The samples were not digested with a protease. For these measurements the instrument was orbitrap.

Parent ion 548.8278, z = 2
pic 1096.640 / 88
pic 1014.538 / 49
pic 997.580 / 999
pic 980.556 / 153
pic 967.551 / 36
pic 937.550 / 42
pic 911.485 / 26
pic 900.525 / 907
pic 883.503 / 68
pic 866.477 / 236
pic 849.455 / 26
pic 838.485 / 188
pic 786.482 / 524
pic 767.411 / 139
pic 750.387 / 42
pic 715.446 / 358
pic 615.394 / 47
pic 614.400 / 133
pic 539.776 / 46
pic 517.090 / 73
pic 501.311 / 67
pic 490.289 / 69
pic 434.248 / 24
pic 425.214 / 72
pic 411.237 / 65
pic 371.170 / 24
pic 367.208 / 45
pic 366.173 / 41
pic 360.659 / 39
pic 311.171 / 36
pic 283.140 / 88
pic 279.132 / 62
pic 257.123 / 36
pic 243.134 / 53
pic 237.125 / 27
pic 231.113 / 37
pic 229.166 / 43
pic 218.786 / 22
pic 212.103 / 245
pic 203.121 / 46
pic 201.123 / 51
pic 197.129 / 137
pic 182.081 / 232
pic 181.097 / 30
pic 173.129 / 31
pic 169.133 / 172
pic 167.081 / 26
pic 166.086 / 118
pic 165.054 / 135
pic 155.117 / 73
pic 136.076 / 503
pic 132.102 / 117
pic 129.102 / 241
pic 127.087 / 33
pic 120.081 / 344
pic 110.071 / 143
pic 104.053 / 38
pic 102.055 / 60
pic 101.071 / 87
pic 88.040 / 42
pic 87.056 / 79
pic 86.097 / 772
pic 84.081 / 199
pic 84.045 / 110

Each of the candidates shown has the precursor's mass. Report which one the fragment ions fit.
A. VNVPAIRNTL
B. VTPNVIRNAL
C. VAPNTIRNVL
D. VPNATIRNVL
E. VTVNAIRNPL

Answer: D
A count of matched b and y ions gives 2 for A, 3 for B, 6 for C, 10 for D and 3 for E.

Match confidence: 99%
Annotated peaks: 997.58 (y9+) | 900.53 (y8+) | 86.10 (L/I immonium) | 786.48 (y7+) | 715.45 (y6+) | 212.10 (int(PN)) | 866.48 (b8+) | 838.49 (a8+) | 169.13 (a2+) | 980.56 (y9-NH3+) | 197.13 (b2+) | 614.40 (y5+) | 132.10 (y1+) | 1096.64 (prec+) | 283.14 (int(PNA)) | 87.06 (N immonium) | 490.29 (y9-H2O++) | 883.50 (y8-NH3+) | 501.31 (y4+) | 311.17 (b3+) | 849.46 (b8-NH3+)